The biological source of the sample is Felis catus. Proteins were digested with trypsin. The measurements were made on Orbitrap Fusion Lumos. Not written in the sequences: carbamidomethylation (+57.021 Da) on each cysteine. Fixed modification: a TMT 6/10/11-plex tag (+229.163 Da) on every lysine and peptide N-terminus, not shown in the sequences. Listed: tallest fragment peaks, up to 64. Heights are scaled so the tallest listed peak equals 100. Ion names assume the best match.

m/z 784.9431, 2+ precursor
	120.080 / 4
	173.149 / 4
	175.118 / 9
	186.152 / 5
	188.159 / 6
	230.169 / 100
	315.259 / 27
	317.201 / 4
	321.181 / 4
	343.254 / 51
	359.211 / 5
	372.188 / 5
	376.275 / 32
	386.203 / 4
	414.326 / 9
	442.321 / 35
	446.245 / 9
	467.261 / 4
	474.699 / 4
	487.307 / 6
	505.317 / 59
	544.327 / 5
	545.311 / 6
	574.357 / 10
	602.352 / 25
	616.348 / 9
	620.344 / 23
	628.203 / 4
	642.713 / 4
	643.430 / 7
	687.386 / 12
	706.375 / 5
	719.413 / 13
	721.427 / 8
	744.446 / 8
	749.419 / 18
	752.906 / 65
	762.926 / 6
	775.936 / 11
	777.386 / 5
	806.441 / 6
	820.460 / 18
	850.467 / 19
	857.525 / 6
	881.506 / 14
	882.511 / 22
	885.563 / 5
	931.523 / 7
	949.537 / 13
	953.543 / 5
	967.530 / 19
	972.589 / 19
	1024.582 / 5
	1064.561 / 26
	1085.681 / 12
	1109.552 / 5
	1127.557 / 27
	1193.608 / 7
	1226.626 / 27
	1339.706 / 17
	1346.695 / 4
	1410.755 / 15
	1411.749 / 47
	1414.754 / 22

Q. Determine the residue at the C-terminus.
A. Lysine, written K.

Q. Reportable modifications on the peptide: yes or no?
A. No modification to report.

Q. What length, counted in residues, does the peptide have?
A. Its length is 9 residues.

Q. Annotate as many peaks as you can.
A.
  376.275 y1 +K
  505.317 y2 +E
  620.344 y3 +D
  719.413 y4 +V
  820.460 y5 +T
  967.530 y6 +F
  1127.557 y7 +C
  1226.626 y8 +V
  343.254 b1 +L
  442.321 b2 +V
  602.352 b3 +C
  749.419 b4 +F
  850.467 b5 +T
  949.537 b6 +V
  1064.561 b7 +D
  1193.608 b8 +E
  487.307 y2-H2O
  1109.552 y7-H2O
  931.523 b6-H2O
  315.259 a1
  414.326 a2
  574.357 a3
  721.427 a4
  775.936 parent-H2O^2
  120.080 imm F
  230.169 tag ion

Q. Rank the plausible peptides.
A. LVCFTVDEK
Match probability: 0.99
Could also be: none
Likely interfering peptide: TDVAAPFGGFK, charge 2, m/z 784.45; its peaks: b2 446.245, b3 545.311, b4 616.348, b5 687.386, y6 881.506